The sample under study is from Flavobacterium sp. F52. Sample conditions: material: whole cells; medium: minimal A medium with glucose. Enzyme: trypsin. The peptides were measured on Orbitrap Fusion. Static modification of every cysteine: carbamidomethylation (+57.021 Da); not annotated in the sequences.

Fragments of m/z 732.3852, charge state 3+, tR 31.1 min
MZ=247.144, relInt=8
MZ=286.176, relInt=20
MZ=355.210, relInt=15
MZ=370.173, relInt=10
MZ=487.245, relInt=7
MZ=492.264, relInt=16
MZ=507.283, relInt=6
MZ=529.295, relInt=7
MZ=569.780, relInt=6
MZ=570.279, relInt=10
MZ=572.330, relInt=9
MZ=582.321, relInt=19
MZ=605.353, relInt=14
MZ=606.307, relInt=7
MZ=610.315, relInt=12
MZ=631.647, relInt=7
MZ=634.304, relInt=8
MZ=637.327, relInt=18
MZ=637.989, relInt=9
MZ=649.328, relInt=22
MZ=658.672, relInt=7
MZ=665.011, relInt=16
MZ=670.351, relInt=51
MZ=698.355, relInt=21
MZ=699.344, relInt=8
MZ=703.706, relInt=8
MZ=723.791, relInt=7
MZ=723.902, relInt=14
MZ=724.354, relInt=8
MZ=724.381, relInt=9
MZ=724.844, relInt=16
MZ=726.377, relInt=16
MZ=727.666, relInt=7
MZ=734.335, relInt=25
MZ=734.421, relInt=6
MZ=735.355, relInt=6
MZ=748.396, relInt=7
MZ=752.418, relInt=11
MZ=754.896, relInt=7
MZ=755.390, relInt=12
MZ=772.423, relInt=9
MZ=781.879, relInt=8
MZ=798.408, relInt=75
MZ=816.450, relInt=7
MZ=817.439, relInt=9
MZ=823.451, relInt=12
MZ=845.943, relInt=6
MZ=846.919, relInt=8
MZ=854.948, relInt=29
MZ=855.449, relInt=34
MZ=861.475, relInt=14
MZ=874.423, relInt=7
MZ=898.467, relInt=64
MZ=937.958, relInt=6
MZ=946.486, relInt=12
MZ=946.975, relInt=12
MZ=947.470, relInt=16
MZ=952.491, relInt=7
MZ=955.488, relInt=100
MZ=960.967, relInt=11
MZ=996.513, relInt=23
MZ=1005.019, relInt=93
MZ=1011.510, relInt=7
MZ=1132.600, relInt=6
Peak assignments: 355.210 (y3), 492.264 (y4), 605.353 (y5), 752.418 (y6), 823.451 (y7), 952.491 (y8), 569.780 (y10(2+)), 634.304 (y11(2+)), 698.355 (y12(2+)), 754.896 (y13(2+)), 798.408 (y14(2+)), 854.948 (y15(2+)), 898.467 (y16(2+)), 955.488 (y17(2+)), 637.327 (y17(3+)), 1005.019 (y18(2+)), 670.351 (y18(3+)), 286.176 (b3), 487.245 (b5), 529.295 (b10(2+)), 845.943 (y15-H2O(2+)), 946.486 (y17-H2O(2+)), 946.975 (y17-NH3(2+)), 996.513 (y18-NH3(2+)), 582.321 (b6-H2O), 726.377 (p-H2O(3+)), 855.449 (y15(2+) iso1), 947.470 (y17-NH3(2+) iso1)
Potential peptides:
1) SVVNSISLKEGEEAFIHHAK [0.99]
Modifications: none | Molecular formula: C97H155N27O31 | Mass error: -2.0 ppm | Matched intensity: 67% | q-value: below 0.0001 | Measured neutral mass: 2194.134 Da